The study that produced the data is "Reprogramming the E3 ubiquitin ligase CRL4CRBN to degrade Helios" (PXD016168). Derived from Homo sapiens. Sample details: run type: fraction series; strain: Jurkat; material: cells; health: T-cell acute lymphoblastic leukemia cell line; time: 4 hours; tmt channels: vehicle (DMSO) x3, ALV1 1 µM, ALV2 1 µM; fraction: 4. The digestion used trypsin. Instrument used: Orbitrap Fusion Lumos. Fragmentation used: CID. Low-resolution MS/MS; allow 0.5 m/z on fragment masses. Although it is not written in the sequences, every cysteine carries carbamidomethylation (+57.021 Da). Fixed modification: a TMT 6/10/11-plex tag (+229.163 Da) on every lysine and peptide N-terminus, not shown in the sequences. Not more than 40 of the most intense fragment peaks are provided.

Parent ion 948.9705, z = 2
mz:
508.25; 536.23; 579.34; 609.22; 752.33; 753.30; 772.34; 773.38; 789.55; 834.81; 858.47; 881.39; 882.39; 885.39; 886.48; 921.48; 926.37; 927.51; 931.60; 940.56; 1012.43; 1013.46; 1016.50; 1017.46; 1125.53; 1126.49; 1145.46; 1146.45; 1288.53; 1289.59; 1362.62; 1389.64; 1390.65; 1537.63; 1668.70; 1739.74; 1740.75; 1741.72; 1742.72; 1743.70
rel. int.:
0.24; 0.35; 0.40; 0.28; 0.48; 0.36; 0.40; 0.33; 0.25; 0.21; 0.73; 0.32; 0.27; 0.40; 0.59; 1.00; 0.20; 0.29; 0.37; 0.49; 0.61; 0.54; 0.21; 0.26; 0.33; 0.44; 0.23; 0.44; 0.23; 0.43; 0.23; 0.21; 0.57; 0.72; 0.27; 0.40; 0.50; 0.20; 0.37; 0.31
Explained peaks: y2+ (536.23), y4+ (752.33), y5+ (881.39), y6+ (1012.43), y7+ (1125.53), y8+ (1288.53), y9+ (1389.64), b2+ (508.25), b3+ (609.22), b4+ (772.34), b5+ (885.39), b6+ (1016.50), b7+ (1145.46)
Peptide call: MFTYLMESECK (high, 99%)
Mods: only the fixed ones | Chemical formula: C78[13C]8H135N15[15N]2O24S3 | Monoisotopic mass: 1895.9237 Da | Explained intensity: 28% | Bond coverage: 7 of 10 | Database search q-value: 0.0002 | Observed mass: 1895.926 Da | Stretches of unproven order: M1-F2, S8-E9, C10-K11